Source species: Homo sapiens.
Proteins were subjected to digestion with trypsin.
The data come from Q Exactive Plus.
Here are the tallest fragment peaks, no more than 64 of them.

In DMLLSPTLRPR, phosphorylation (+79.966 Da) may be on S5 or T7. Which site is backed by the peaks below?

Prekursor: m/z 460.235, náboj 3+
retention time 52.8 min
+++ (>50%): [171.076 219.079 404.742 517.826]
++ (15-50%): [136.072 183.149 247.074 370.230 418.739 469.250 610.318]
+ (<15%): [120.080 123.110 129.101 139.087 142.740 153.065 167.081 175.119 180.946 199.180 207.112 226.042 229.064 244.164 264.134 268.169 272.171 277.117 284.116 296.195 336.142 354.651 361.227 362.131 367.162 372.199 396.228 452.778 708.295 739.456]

The site is S5: DMLLS[+79.9663]PTLRPR. y6++ at 370.230 and y6 at 739.456 can be matched with the modification on S5, but not with it on T7.

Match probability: 0.99
Fragment matches: y1 = 175.119, a2 = 219.079, b2-H2O = 229.064, b2 = 247.074, y2 = 272.171, y6-H2O++ = 361.227, y6++ = 370.230, y7-H3PO4++ = 404.742, y9-H3PO4++ = 517.826, y6 = 739.456